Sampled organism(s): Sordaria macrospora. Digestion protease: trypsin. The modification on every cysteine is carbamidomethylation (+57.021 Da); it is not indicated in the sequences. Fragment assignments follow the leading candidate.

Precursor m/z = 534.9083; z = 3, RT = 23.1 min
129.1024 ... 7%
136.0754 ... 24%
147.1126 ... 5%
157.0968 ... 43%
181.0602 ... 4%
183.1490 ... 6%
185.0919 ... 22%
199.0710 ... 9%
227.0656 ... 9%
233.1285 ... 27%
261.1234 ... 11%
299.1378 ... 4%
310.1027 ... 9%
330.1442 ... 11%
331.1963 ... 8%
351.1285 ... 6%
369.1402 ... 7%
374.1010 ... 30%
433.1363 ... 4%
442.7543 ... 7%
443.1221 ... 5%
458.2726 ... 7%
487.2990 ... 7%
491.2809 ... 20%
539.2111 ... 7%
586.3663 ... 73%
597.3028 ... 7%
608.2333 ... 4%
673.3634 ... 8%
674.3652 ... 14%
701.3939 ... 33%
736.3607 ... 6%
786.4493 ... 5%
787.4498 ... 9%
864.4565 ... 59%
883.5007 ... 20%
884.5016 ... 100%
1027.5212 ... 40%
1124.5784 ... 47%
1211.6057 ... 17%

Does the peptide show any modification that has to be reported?
Yes. Modification entry: oxidation on M3.

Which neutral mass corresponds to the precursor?
The m/z less the proton mass (1.00728), all multiplied by 3, is 1601.703 Da.

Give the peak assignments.
147.11 → y1
331.20 → y3
487.30 → y4
586.37 → y5
701.39 → y6
864.46 → y7
1027.52 → y8
1124.58 → y9
1211.61 → y10
129.10 → y1-H2O
157.10 → y3-H2O++
597.30 → y10-H2O++
227.07 → b2-H2O
374.10 → b3-H2O
185.09 → int(SP)
233.13 → int(PY-CO)
261.12 → int(PY)
539.21 → int(PYYD)
136.08 → immonium Y

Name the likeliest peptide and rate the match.
EDM(ox)SPYYDVRPSK 99%

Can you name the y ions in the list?
y1, y3, y4, y5, y6, y7, y8, y9 and y10.

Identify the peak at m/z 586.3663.
m/z 586.3663 corresponds to y5, i.e. the last 5 residues (VRPSK), charge 1+.

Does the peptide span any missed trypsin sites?
None were missed.

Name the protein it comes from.
Peptidase M20 dimerisation domain-containing protein (SMACR_05132, A0A8S8ZRJ3), residues 109 to 121.